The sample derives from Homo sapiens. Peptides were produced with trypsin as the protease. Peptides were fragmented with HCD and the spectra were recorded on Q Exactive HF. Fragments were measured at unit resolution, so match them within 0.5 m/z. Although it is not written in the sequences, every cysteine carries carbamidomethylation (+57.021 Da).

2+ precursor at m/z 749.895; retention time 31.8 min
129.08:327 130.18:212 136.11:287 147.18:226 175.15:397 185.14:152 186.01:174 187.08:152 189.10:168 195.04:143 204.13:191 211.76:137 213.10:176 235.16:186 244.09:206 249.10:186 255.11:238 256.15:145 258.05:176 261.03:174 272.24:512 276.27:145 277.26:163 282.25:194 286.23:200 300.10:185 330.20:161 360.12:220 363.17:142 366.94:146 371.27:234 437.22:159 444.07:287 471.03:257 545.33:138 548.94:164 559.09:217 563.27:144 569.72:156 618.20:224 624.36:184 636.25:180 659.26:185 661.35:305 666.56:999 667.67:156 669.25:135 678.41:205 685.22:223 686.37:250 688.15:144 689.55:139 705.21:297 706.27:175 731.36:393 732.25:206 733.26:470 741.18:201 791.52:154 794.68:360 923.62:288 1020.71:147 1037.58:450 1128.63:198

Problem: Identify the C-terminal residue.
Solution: Arginine, i.e. R.

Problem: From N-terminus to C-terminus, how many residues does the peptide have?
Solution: The peptide is 14 residues long.

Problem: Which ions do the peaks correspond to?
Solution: 175.15 [y1], 189.10 [b2], 255.11 [y2-NH3], 272.24 [y2], 276.27 [a3], 286.23 [b3-H2O], 363.17 [a4], 444.07 [b5-H2O], 666.56 [y6], 667.67 [y6 iso1], 705.21 [b7], 706.27 [b7 iso1], 741.18 [precursor-H2O 2+], 794.68 [y7], 923.62 [y8], 1037.58 [y9]

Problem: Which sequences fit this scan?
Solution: STDSANEKPALIPR (confidence 99%)